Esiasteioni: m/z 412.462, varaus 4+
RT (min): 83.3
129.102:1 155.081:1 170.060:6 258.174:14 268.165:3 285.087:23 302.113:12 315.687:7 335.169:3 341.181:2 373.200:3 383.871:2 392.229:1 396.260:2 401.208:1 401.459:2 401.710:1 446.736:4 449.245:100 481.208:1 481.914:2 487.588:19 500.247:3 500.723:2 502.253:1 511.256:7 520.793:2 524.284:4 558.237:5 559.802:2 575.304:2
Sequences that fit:
#1 WDPVKEFDDLARR - 0.99
Modified residues: none; Molecular formula: C74H111N21O22; Theoretical neutral mass: 1645.8213 Da; Matched intensity: 75%; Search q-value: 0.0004; Stretches of unproven order: P3-V4, L10-R13
Peak identities:
258.174 y4^2+
315.687 y5^2+
373.200 y6^2+
446.736 y7^2+
511.256 y8^2+
575.304 y9^2+
383.871 y9^3+
449.245 y11^3+
487.588 y12^3+
302.113 b2
502.253 y8-18^2+
500.723 b8-17^2+
558.237 b9-17^2+

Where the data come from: Enzyme: trypsin. Note that the data were acquired on LTQ Orbitrap Velos with CID fragmentation.